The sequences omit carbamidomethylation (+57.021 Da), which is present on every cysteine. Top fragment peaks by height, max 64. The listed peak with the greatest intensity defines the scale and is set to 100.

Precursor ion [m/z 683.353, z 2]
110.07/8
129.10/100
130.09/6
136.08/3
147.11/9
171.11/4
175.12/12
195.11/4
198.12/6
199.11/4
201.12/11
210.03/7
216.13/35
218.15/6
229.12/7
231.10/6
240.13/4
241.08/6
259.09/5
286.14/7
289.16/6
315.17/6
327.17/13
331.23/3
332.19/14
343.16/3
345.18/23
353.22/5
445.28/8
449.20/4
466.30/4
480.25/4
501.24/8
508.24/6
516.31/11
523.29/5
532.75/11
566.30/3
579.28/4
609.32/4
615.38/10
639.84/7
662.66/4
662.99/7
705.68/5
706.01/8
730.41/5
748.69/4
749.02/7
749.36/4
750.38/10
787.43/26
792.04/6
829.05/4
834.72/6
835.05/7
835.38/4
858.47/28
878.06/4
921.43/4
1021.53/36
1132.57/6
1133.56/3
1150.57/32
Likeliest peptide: SKEYAGDVALNAK, very strong, 99%
Mods: none
Chemical formula: C59H96N16O21
Share of listed intensity explained: 69%
Backbone bonds with an ion: 12 of 12
From protein: 51 kDa seed maturation protein (PGMPM10, Q39801)
Measured neutral mass: 1364.691 Da
Explained peaks:
110.07/8 "none"
129.10/100 "y1-H2O"
130.09/6 "y1-NH3"
136.08/3 "imm Y"
147.11/9 "y1"
171.11/4 "VA internal"
175.12/12 "none"
195.11/4 "none"
198.12/6 "b2-H2O"
199.11/4 "b2-NH3"
201.12/11 "y2-NH3"
210.03/7 "none"
216.13/35 "b2"
218.15/6 "y2"
229.12/7 "none"
231.10/6 "none"
240.13/4 "none"
241.08/6 "none"
259.09/5 "none"
286.14/7 "DVA internal"
289.16/6 "none"
315.17/6 "y3-NH3"
327.17/13 "b3-H2O"
331.23/3 "none"
332.19/14 "y3"
343.16/3 "AGDV internal"
345.18/23 "b3"
353.22/5 "none"
445.28/8 "y4"
449.20/4 "none"
466.30/4 "none"
480.25/4 "a4"
501.24/8 "none"
508.24/6 "b4"
516.31/11 "y5"
523.29/5 "none"
532.75/11 "none"
566.30/3 "none"
579.28/4 "b5"
609.32/4 "none"
615.38/10 "y6"
639.84/7 "y12++"
662.66/4 "none"
662.99/7 "none"
705.68/5 "none"
706.01/8 "none"
730.41/5 "y7"
748.69/4 "none"
749.02/7 "none"
749.36/4 "none"
750.38/10 "none"
787.43/26 "y8"
792.04/6 "none"
829.05/4 "none"
834.72/6 "none"
835.05/7 "none"
835.38/4 "none"
858.47/28 "y9"
878.06/4 "none"
921.43/4 "b9"
1021.53/36 "y10"
1132.57/6 "y11-H2O"
1133.56/3 "y11-NH3"
1150.57/32 "y11"

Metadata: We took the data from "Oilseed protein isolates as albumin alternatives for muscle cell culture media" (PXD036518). Recorded for this sample: organism: Glycine max; material: soybean protein isolate; extract: alkaline extraction, acid precipitation, soluble at pH 7.2, ultrafiltration 3 kDa. Cleavage enzyme: trypsin. Acquisition: HCD on Orbitrap Exploris 480.